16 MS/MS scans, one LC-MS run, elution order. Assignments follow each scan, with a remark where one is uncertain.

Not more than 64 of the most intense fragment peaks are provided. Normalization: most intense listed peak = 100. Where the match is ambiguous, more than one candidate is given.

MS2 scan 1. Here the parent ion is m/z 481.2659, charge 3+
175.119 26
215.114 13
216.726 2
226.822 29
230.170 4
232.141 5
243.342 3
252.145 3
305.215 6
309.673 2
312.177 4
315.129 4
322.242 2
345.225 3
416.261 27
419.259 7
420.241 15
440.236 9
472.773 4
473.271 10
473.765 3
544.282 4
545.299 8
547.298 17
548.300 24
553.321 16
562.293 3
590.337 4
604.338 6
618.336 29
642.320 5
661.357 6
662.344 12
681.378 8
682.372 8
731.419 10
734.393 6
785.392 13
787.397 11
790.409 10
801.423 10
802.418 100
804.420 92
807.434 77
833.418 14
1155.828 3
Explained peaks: 175.119: y1 +R | 312.177: y2 +H | 440.236: y3 +Q | 553.321: y4 +L | 681.378: y5 +Q | 420.241: b1 +[TMTpro]-N[Deamidated] | 548.300: b2 +Q | 662.344: b3 +N | 305.215: cleaved tag
Suggested sequence: [TMTpro]-N[Deamidated]QNVQLQHR
Confidence: 65%
Competing matches: [TMTpro]-NQ[Deamidated]NVQLQHR [35%]
The peaks do not settle the modification site.

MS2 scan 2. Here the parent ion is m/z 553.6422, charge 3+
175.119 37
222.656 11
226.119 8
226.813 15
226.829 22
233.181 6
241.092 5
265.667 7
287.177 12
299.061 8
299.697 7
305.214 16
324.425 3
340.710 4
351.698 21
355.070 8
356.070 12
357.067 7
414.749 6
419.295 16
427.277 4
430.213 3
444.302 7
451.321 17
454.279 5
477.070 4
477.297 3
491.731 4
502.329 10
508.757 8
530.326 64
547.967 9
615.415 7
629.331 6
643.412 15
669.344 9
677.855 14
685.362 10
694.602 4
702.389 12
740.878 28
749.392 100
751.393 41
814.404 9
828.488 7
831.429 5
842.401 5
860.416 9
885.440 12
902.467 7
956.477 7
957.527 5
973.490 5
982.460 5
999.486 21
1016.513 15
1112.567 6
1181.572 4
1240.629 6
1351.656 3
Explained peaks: 175.119: y1 +R | 444.302: y3 +IR | 222.656: y3++ | 287.177: y4++ +E | 702.389: y5 +E | 351.698: y5++ | 831.429: y6 +E | 902.467: y7 +A | 1016.513: y8 +N | 508.757: y8++ | 629.331: y10++ +QI | 530.326: b2 +[TMTpro]-PQ | 643.412: b3 +I | 828.488: b5 +NA | 957.527: b6 +E | 427.277: y3-NH3 | 685.362: y5-NH3 | 814.404: y6-NH3 | 885.440: y7-NH3 | 999.486: y8-NH3 | 1112.567: y9-NH3 | 1240.629: y10-NH3 | 502.329: a2 | 615.415: a3 | 547.967: precursor-NH3+++ | 305.214: cleaved tag
Suggested sequence: [TMTpro]-PQINAEEEIRR
Confidence: 99%
Formula: C64[13C]7H120N20[15N]2O23
Cleavages seen: 9 of 10
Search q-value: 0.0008
Order taken from the database: I9-R10

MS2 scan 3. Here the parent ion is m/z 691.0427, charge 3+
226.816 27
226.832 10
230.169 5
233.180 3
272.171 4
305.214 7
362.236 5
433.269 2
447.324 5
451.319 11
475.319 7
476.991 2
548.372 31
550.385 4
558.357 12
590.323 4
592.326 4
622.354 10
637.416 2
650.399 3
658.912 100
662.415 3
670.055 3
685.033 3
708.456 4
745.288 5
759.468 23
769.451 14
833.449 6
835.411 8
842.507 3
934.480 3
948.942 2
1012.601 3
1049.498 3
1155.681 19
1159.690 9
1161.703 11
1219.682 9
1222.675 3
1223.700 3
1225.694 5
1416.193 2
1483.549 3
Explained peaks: 451.319: y1 +K[TMTpro] | 550.385: y2 +V | 637.416: y3 +S | 708.456: y4 +A | 433.269: b1 +[TMTpro]-Q | 835.411: b5 | 934.480: b6 +V | 1049.498: b7 +D | 1219.682: y9-NH3 | 685.033: precursor-H2O+++ | 305.214: cleaved tag
Suggested sequence: [TMTpro]-QQ[Deamidated]SGEVDSNLASVK[TMTpro]
Confidence: 75%
Competing matches: [TMTpro]-Q[Deamidated]QSGEVDSNLASVK[TMTpro] [5%]
The peaks do not settle the modification site.

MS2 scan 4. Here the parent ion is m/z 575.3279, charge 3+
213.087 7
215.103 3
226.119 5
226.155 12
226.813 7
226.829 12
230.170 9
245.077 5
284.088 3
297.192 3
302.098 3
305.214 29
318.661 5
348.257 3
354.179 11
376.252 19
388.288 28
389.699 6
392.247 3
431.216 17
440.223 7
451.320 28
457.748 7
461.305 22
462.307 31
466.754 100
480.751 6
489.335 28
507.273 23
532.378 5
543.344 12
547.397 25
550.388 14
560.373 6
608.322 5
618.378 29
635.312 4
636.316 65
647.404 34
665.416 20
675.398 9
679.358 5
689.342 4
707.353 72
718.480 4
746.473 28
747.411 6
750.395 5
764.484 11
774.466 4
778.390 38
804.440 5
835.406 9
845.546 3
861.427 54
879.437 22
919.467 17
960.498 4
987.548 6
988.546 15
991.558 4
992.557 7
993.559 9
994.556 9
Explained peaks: 451.320: y1 +K[TMTpro] | 550.388: y2 +V | 647.404: y3 +D[Dehydrated] | 746.473: y4 +V | 845.546: y5 +V | 392.247: b1 +[TMTpro]-S | 507.273: b2 +D | 636.316: b3 +E | 707.353: b4 +A | 778.390: b5 +A | 879.437: b6 +T | 532.378: y2-H2O | 689.342: b4-H2O | 861.427: b6-H2O | 960.498: b7-H2O | 608.322: a3 | 679.358: a4 | 750.395: a5 | 305.214: cleaved tag
Suggested sequence: [TMTpro]-SDEAATVVD[Dehydrated]VK[TMTpro]
Confidence: 55%
Competing matches: [TMTpro]-SDEAAT[Dehydrated]VVDVK[TMTpro] [15%]
The peaks do not settle the modification site.

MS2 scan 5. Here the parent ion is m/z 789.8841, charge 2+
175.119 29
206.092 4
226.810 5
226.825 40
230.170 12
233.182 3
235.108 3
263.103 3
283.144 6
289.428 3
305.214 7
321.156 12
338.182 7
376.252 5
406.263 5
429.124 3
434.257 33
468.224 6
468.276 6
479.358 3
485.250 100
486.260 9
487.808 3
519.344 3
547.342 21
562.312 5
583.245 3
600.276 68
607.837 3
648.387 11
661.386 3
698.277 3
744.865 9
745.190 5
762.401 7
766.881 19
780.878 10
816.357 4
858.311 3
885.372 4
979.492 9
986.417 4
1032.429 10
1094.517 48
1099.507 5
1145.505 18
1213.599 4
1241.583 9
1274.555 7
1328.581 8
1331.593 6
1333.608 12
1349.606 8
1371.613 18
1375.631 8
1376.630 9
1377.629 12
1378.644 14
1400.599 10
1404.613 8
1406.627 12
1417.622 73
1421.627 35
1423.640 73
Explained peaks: 175.119: y1 +R | 338.182: y2 +Y | 485.250: y3 +F | 600.276: y4 +D | 816.357: y6 +TD | 1032.429: y8 +TS[Formyl] | 1145.505: y9 +I | 434.257: b1 +[TMTpro]-E | 547.342: b2 +I | 648.387: b3 +T | 979.492: b6 +S[Formyl]TD | 1094.517: b7 +D | 1241.583: b8 +F | 321.156: y2-NH3 | 468.224: y3-NH3 | 583.245: y4-NH3 | 698.277: y5-NH3 | 406.263: a1 | 519.344: a2 | 780.878: precursor-H2O++ | 235.108: DF-CO internal | 263.103: DF internal | 305.214: cleaved tag
Suggested sequence: [TMTpro]-EITS[Formyl]TDDFYR
Confidence: 70%
Competing matches: [TMTpro]-EIT[Formyl]STDDFYR [10%]; [TMTpro]-EITST[Formyl]DDFYR [5%]
The peaks do not settle the modification site.

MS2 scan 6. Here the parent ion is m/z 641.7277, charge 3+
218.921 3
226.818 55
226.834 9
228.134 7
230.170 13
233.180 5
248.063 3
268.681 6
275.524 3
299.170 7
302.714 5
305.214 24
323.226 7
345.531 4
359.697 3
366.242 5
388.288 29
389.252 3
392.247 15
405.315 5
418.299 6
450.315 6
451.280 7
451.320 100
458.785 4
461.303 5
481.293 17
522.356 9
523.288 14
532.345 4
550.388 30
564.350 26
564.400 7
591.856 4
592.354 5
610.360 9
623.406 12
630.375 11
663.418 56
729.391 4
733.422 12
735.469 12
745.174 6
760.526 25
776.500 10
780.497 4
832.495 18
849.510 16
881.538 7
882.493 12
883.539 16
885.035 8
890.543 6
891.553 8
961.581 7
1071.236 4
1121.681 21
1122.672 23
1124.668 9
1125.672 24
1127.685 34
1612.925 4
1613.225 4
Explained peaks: 451.320: y1 +K[TMTpro] | 550.388: y2 +V | 735.469: y4 +AN | 849.510: y5 +N | 564.350: b2 +K[TMTpro]M | 663.418: b3 +V | 776.500: b4 +I | 890.543: b5 +N | 961.581: b6 +A | 481.293: b6++ | 630.375: b9++ +LNA | 405.315: a1 | 299.170: INA internal | 305.214: cleaved tag
Suggested sequence: K[TMTpro]MVINALNANVK[TMTpro]
Confidence: 95%
Formula: C73[13C]14H153N19[15N]4O22S
Cleavages seen: 10 of 11
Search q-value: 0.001
Order taken from the database: K1-M2

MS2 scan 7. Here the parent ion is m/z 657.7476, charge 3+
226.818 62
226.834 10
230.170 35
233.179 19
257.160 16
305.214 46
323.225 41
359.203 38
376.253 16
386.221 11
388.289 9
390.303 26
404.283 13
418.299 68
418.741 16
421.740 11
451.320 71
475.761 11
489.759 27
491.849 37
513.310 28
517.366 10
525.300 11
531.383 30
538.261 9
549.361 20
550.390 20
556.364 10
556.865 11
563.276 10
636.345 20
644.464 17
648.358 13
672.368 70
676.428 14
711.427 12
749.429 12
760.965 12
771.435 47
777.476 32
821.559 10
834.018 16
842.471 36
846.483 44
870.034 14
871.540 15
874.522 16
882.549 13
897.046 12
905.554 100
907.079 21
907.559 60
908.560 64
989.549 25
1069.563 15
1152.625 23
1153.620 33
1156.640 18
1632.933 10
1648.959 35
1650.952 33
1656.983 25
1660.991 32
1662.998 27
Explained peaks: 451.320: y1 +K[TMTpro] | 550.390: y2 +V | 491.849: y3++ +K[TMTpro] | 549.361: y4++ +D | 777.476: y8++ | 418.299: b1 +[TMTpro]-I | 531.383: b2 +I | 644.464: b3 +L | 874.522: b5 +S[Formyl]D | 989.549: b6 +D | 711.427: b7++ +K[TMTpro] | 760.965: b8++ +V | 390.303: a1 | 305.214: cleaved tag
Suggested sequence: [TMTpro]-IILS[Formyl]DDK[TMTpro]VK[TMTpro]
Confidence: 90%
Formula: C71[13C]21H158N14[15N]6O25
Cleavages seen: 7 of 8
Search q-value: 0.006
Order taken from the database: S4-D5

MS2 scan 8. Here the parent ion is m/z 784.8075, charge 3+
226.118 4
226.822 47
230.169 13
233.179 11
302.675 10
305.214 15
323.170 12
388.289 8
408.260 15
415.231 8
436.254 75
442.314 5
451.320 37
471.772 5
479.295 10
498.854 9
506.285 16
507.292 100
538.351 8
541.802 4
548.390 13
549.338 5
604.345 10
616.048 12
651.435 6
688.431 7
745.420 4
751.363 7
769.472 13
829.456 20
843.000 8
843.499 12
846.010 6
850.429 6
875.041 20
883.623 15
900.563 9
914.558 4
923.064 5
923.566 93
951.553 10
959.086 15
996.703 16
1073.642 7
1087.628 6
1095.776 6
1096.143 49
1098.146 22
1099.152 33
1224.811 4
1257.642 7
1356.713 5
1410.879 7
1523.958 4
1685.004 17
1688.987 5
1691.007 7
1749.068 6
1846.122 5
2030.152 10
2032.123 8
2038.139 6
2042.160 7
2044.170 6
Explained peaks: 451.320: y1 +K[TMTpro] | 883.623: y2 +K[TMTpro] | 442.314: y2++ | 996.703: y3 +L | 498.854: y3++ | 1095.776: y4 +V | 548.390: y4++ | 1224.811: y5 +E | 1410.879: y7 +S[Formyl]A | 1523.958: y8 +I | 1749.068: y10 +PQ | 875.041: y10++ | 1846.122: y11 +P | 923.566: y11++ | 616.048: y11+++ | 959.086: y12++ +A | 436.254: b1 +[TMTpro]-M | 507.292: b2 +A | 604.345: b3 +P | 829.456: b5 +PQ | 1257.642: b9 | 1356.713: b10 +V | 951.553: b12++ +LK[TMTpro] | 914.558: y11-H2O++ | 408.260: a1 | 479.295: a2 | 226.118: PQ internal | 323.170: PPQ internal | 305.214: cleaved tag
Suggested sequence: [TMTpro]-MAPPQIS[Formyl]AEVLK[TMTpro]K[TMTpro]
Confidence: 90%
Formula: C88[13C]21H185N19[15N]6O28S
Cleavages seen: 10 of 12
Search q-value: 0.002
Order taken from the database: P4-Q5, S7-A8

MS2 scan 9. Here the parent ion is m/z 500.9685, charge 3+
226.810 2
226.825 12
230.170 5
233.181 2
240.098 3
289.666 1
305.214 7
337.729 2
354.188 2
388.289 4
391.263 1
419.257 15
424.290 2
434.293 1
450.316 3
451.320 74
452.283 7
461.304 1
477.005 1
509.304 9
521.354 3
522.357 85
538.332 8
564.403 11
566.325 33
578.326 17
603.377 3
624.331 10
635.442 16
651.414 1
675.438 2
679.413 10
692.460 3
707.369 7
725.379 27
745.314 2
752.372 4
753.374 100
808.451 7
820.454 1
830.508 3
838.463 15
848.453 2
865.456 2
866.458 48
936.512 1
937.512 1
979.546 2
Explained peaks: 451.320: y1 +K[TMTpro] | 522.357: y2 +A | 635.442: y3 +L | 452.283: b1 +[TMTpro]-F | 509.304: b2 +G | 624.331: b3 +S[Formyl] | 753.374: b4 +E | 866.458: b5 +L | 979.546: b6 +L | 434.293: y1-NH3 | 848.453: b5-H2O | 424.290: a1 | 725.379: a4 | 838.463: a5 | 305.214: cleaved tag
Suggested sequence: [TMTpro]-FGS[Formyl]ELLAK[TMTpro]
Confidence: 80%

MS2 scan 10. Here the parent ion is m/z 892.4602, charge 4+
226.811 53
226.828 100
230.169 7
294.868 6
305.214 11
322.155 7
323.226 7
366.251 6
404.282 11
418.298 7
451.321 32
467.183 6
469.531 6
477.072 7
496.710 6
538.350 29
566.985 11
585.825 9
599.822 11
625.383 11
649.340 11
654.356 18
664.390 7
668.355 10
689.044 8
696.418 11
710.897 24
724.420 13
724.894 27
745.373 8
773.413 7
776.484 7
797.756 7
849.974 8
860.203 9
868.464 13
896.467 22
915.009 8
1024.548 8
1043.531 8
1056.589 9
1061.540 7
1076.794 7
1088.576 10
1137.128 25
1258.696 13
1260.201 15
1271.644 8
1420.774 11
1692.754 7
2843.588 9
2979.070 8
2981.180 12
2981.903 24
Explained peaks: no assignments
Suggested sequence: none found

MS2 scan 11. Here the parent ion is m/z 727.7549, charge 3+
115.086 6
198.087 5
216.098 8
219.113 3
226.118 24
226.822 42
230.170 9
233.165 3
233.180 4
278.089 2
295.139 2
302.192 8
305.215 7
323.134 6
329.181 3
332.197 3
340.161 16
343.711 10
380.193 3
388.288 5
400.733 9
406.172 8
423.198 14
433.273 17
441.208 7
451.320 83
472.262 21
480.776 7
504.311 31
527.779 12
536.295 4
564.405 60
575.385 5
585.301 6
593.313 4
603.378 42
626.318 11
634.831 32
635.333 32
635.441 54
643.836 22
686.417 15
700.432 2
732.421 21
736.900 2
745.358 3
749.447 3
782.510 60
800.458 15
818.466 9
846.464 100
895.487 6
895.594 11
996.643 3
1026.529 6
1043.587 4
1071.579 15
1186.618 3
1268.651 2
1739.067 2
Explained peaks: 451.320: y1 +K[TMTpro] | 564.405: y2 +I | 635.441: y3 +A | 782.510: y4 +F | 895.594: y5 +L | 996.643: y6 +T | 433.273: b1 +[TMTpro]-Q | 504.311: b2 +A | 603.378: b3 +V | 732.421: b4 +T[Formyl] | 846.464: b5 +N | 1071.579: b7 +PQ | 1268.651: b9-H2O | 575.385: a3 | 818.466: a5 | 1043.587: a7 | 198.087: NT-H2O internal | 216.098: NT internal | 219.113: FA internal | 226.118: PQ internal | 329.181: NTL internal | 332.197: LFA internal | 340.161: NPQ internal | 441.208: PQNT internal | 305.215: cleaved tag
Suggested sequence: [TMTpro]-QAVT[Formyl]NPQNTLFAIK[TMTpro]
Confidence: 85%
Formula: C86[13C]14H163N21[15N]4O28
Cleavages seen: 12 of 13
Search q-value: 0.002
Order taken from the database: P6-Q7

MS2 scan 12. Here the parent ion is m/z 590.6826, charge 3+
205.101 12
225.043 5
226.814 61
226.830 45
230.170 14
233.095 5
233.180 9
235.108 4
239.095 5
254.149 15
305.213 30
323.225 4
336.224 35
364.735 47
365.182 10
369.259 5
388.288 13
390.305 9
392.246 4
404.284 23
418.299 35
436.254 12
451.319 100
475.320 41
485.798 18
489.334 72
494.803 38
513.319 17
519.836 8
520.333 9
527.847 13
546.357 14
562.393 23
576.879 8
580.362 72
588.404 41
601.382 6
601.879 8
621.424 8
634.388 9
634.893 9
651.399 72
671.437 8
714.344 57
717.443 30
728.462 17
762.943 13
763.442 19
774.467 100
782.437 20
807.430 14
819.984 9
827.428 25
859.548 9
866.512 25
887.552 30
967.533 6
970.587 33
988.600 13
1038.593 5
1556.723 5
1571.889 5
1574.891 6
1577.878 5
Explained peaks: 451.319: y1 +K[TMTpro] | 580.362: y2 +E | 651.399: y3 +A | 782.437: y4 +M | 404.284: b1 +[TMTpro]-V | 475.320: b2 +A | 588.404: b3 +L | 717.443: b4 +T[Formyl] | 774.467: b5 +G | 887.552: b6 +L | 988.600: b7 +T | 970.587: b7-H2O | 305.213: cleaved tag
Suggested sequence: [TMTpro]-VALT[Formyl]GLTMAEK[TMTpro]
Confidence: 90%
Formula: C66[13C]14H138N14[15N]4O23S
Cleavages seen: 10 of 10
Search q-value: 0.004
Order taken from the database: none

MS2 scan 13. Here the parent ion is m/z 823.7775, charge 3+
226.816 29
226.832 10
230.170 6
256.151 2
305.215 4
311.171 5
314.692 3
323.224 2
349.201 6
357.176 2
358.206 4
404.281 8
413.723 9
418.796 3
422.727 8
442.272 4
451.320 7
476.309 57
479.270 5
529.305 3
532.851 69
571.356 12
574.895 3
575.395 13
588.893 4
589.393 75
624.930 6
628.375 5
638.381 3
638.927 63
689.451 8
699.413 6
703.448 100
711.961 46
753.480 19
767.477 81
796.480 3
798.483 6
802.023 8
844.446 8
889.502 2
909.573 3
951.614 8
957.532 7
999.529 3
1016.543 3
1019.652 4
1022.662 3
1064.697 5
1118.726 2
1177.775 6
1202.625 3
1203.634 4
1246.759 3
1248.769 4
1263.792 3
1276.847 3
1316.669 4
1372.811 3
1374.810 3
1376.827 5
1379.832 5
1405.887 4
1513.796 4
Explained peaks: 571.356: y5 | 699.413: y6 +Q | 798.483: y7 +V | 1016.543: y8 +W[Dioxidation] | 1202.625: y9 +W | 1316.669: y10 +N | 442.272: b1 +[TMTpro]-H | 529.305: b2 +S | 628.375: b3 +V | 314.692: b3++ | 358.206: b4++ +S | 844.446: b5 +E | 422.727: b5++ | 957.532: b6 +L | 479.270: b6++ | 999.529: y8-NH3 | 256.151: b2-H2O++ | 349.201: b4-H2O++ | 413.723: b5-H2O++ | 305.215: cleaved tag | 1203.634: y9 13C
Suggested sequence: [TMTpro]-HSVSELPVNWW[Dioxidation]VQPSVIR
Confidence: 40%

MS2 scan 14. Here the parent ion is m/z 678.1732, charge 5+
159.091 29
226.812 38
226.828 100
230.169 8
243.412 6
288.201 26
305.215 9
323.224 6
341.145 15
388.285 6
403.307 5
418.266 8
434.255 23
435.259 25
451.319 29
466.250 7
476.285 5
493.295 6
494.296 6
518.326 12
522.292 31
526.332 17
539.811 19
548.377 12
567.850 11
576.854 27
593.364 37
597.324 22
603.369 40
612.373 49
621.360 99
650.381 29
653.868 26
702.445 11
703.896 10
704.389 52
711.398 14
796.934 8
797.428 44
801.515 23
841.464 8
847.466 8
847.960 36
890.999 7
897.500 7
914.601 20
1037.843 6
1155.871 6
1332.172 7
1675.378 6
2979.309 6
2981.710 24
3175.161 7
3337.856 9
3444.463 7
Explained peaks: 288.201: y2 +LR | 418.266: y4++ +K[TMTpro]D | 539.811: y6++ +QN[Deamidated] | 597.324: y7++ +D | 653.868: y8++ +I | 704.389: y9++ +T | 797.428: y10++ +W | 518.326: b3 +[TMTpro]-AAA | 702.445: b5 +IA | 801.515: b6 +V | 914.601: b7 +I | 526.332: b8++ +H | 576.854: b9++ +T | 612.373: b10++ +A | 847.960: b15++ | 897.500: b16++ +V | 567.850: b9-H2O++ | 603.369: b10-H2O++ | 847.466: precursor++++ | 341.145: PAGD internal | 159.091: imm(W) | 305.215: cleaved tag
Suggested sequence: [TMTpro]-AAAIAVIHTAMPAGDVWTIDQN[Deamidated]K[TMTpro]DLR
Confidence: 75%
Competing matches: [TMTpro]-AAAIAVIHTAMPAGDVWTIDQ[Deamidated]NK[TMTpro]DLR [20%]
The peaks do not settle the modification site.

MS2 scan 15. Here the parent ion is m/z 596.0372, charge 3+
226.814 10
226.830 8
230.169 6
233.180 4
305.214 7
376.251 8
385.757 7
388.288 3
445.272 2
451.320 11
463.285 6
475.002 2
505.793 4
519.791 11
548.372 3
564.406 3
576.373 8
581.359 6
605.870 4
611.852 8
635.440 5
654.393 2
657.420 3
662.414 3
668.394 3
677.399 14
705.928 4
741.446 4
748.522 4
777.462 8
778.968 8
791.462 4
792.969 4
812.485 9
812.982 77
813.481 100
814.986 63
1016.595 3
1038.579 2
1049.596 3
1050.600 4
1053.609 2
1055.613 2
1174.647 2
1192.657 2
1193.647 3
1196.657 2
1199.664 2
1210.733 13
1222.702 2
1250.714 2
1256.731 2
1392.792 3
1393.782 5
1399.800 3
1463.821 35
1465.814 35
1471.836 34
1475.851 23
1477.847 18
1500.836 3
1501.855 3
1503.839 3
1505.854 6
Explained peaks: 451.320: y1 +K[TMTpro] | 564.406: y2 +L | 635.440: y3 +A | 748.522: y4 +L | 1210.733: y8 | 605.870: y8++ | 662.414: y9++ +L | 705.928: y10++ +S | 376.251: b1 +[TMTpro]-A | 463.285: b2 +S | 576.373: b3 +L | 1038.579: b7 | 1222.702: b9 +LA | 445.272: b2-H2O | 548.372: a3 | 305.214: cleaved tag
Suggested sequence: [TMTpro]-ASLPTIELALK[TMTpro] with a sodium ion in place of a proton (+21.982 Da); the site is not settled
Confidence: 40%

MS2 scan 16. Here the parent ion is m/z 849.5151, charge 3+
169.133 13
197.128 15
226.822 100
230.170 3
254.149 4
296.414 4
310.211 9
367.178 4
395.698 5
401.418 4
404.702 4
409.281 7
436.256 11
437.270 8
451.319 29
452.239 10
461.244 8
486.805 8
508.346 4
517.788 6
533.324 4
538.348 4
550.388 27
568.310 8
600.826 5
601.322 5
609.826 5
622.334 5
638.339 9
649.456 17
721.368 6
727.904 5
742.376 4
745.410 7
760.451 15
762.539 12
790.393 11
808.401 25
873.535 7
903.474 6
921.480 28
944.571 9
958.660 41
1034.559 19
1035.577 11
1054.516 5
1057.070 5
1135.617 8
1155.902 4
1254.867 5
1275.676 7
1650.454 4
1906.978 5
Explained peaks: 451.319: y1 +K[TMTpro] | 550.388: y2 +V | 649.456: y3 +V | 762.539: y4 +I | 958.660: y6 +PV | 721.368: b4 | 808.401: b5 +S | 921.480: b6 +I | 1034.559: b7 +L | 1135.617: b8 +T | 790.393: b5-H2O | 903.474: b6-H2O | 1275.676: b10-H2O | 254.149: GPV internal | 310.211: PVI internal | 409.281: VPVI internal | 508.346: PVIVV internal
Suggested sequence: [TMTpro]-TS[Formyl]AESILTTGPVVPVIVVK[TMTpro]
Confidence: 55%
Competing matches: [TMTpro]-T[Formyl]SAESILTTGPVVPVIVVK[TMTpro] [35%]
The peaks do not settle the modification site.

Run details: Enzyme used for proteolysis: trypsin. The mass spectrometer was Orbitrap Fusion Lumos.